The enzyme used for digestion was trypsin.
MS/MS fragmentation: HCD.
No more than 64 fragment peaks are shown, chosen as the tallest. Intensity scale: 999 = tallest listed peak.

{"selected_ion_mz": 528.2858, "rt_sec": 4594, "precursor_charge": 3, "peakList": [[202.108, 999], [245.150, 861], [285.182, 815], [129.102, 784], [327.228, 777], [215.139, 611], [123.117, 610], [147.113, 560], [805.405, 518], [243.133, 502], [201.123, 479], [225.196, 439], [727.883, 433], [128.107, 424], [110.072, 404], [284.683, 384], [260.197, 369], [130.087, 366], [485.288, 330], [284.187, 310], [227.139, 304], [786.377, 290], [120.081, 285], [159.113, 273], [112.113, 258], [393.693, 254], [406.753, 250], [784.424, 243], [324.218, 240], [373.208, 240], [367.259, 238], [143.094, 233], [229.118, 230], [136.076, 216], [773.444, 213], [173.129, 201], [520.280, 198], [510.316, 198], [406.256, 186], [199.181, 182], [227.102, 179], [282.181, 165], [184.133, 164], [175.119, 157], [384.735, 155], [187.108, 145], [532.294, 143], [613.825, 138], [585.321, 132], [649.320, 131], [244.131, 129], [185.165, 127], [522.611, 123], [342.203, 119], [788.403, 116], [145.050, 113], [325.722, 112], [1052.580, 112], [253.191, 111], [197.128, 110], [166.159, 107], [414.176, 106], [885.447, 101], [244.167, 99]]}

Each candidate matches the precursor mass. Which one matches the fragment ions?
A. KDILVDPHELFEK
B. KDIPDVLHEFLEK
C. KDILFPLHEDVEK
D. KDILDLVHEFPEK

D fits best. Matched b and y ions: 5 for A, 4 for B, 4 for C and 13 for D.

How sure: confident
Marked peaks: H immonium (110.072) | F immonium (120.081) | y1-H2O (129.102) | y1-NH3 (130.087) | y1 (147.113) | y3^2+ (187.108) | b2-NH3 (227.102) | b4-NH3^2+ (227.139) | b2 (244.131) | internal DIL (342.203) | y3 (373.208) | y6^2+ (393.693) | internal HEF (414.176) | y4 (520.280) | p-NH3^3+ (522.611) | b9^2+ (532.294) | b5 (585.321) | y10^2+ (613.825) | y5 (649.320) | y12^2+ (727.883) | y6 (786.377) | y7 (885.447)